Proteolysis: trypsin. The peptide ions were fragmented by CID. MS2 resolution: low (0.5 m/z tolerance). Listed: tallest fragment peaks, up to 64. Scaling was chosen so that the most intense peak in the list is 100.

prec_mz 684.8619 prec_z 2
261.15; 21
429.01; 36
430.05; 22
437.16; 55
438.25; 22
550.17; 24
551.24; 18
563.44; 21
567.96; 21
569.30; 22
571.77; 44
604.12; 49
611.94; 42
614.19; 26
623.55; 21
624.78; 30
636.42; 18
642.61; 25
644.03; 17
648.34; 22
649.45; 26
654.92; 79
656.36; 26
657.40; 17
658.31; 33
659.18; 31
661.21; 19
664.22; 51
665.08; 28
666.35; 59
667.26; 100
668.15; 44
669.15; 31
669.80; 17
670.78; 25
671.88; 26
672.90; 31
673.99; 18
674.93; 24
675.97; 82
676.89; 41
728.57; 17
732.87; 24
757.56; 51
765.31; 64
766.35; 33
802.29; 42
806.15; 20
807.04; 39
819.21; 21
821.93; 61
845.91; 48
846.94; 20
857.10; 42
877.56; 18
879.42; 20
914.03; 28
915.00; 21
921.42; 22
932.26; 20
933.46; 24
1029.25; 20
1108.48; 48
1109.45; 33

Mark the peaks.
y3 +YVR 437.16, y4 +I 550.17, y5 +N 664.22, y6 +T 765.31, y9 +DDL 1108.48, b2 +FL 261.15, b5 +DDL 604.12, b7 +TN 819.21, b8 +I 932.26, p-H2O²⁺ 675.97, y3 13C 438.25, y5 13C 665.08, y6 13C 766.35, y9 13C 1109.45

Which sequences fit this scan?
FLDDLTNIYVR
Estimated probability: 99%

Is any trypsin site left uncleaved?
No, none.

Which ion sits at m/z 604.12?
The peak at m/z 604.12 is b5: the first 5 residues (FLDDL), charge 1+.